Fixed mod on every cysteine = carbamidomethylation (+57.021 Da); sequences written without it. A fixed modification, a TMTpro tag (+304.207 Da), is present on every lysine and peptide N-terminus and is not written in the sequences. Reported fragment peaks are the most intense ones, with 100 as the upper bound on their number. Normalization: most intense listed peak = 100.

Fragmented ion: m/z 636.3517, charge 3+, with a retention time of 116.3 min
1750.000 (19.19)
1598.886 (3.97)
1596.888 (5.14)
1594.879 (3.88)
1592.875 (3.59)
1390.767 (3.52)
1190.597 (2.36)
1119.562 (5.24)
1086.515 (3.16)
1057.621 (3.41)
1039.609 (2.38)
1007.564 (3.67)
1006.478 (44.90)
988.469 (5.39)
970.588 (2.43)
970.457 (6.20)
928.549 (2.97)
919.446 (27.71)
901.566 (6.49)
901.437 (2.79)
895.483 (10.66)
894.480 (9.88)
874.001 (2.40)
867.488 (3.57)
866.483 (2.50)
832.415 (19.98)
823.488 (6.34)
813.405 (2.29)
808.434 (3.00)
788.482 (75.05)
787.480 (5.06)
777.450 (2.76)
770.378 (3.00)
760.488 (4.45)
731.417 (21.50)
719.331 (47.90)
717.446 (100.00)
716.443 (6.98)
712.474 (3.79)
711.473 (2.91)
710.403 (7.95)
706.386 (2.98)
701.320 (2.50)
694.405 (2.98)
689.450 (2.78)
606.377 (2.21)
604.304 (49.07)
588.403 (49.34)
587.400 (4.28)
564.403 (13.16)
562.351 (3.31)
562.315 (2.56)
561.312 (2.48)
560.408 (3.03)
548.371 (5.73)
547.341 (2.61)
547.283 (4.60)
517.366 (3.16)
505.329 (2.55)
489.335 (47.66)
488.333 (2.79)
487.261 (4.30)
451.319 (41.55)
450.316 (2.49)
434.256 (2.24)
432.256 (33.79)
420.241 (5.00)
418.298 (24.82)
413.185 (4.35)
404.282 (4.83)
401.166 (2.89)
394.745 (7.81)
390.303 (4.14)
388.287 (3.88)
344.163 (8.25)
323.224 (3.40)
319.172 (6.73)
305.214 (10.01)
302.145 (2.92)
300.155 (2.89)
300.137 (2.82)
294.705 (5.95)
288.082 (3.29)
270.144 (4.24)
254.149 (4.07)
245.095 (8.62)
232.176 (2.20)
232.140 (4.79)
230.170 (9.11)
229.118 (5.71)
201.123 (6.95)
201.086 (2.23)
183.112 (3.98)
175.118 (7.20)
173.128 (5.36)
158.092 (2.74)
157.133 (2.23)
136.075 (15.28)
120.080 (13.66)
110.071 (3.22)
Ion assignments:
175.12,y1 +R
232.14,y2 +G
319.17,y3 +S
432.26,y4 +L
547.28,y5 +D
604.30,y6 +G
719.33,y7 +D
832.42,y8 +L
919.45,y9 +S
1006.48,y10 +S
1119.56,y11 +L
1190.60,y12 +A
418.30,b1 +L
489.34,b2 +A
588.40,b3 +V
717.45,b4 +E
788.48,b5 +A
901.57,b6 +L
158.09,y1-NH3
302.15,y3-NH3
701.32,y7-H2O
901.44,y9-H2O
988.47,y10-H2O
970.59,b7-H2O
1057.62,b8-H2O
390.30,a1
560.41,a3
689.45,a4
760.49,a5
173.13,internal LS-CO
183.11,internal LS-H2O
201.09,internal EA
201.12,internal LS
229.12,internal VE
288.08,internal DGD
300.16,internal AVE
401.17,internal LDGD
305.21,cleaved tag
Call: LAVEALSSLDGDLSGR
Confidence: 99%
Monoisotopic mass: 1906.0332 Da | Precursor mass error: +0.0 ppm | Matched intensity: 64% | Protein match: Creatine kinase B-type (Ckb, Q04447) | Location: 157-172 | Organism: Mus musculus | Neutral mass: 1906.033 Da | Residues the ladder does not order: none

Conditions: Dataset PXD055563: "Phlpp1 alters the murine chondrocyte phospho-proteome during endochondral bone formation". Organism: Mus musculus. The study asks whether the phosphatases Phlpp1 and Phlpp2 regulate endochondral ossification and how their loss changes chondrocyte signaling. Chondrocytes from wild type, Phlpp1-/-, Phlpp2-/- and Phlpp1/2 double knockout mice were profiled by TMTpro-multiplexed total and phospho-proteomics, alongside transcriptomics. Cell lysis in SDS/TEAB, S-trap trypsin digestion, TMTpro labelling, basic pH fractionation into 12 concatenated fractions; part analysed as total proteome, rest Fe-NTA phosphopeptide enriched; nanoLC C18 120 min gradient, Orbitrap Eclipse DDA. The protein sample was treated with trypsin for digestion.